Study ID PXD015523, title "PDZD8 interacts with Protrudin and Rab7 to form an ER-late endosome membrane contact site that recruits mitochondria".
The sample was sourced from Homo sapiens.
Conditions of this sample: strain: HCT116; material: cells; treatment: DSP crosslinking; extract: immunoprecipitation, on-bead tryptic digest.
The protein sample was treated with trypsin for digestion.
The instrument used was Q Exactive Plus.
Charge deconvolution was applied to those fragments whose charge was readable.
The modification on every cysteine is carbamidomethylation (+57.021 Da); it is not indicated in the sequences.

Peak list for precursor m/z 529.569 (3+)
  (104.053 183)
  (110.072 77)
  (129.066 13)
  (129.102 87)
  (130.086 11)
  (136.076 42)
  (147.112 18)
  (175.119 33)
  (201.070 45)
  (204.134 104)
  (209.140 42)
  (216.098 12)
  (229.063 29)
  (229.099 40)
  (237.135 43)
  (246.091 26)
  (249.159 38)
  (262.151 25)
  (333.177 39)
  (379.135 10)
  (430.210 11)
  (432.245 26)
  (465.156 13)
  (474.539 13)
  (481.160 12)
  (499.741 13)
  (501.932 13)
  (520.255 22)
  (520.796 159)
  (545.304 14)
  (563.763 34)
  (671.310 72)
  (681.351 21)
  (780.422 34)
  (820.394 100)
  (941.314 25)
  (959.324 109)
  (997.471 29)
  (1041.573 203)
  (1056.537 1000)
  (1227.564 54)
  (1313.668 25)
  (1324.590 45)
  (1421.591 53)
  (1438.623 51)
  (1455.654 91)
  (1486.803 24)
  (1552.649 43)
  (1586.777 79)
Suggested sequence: MNNTENCYKVEGK 99%
PTMs: only the fixed ones | Molecular formula: C64H103N19O24S2 | Protein: Gamma-tubulin complex component 3 (TUBGCP3, Q96CW5) | Position in protein: 268-280 | Neutral mass: 1585.685 Da
What each peak is: y1 147.112 | y2 204.134 | y3 333.177 | y4 432.245 | y8 997.471 | y9²⁺ 563.763 | y10 1227.564 | y11²⁺ 671.310 | y12 1455.654 | b2 246.091 | y1-H2O 129.102 | y1-NH3 130.086 | y11-NH3 1324.590 | y12-NH3 1438.623 | b2-NH3 229.063 | imm(M) 104.053 | imm(Y) 136.076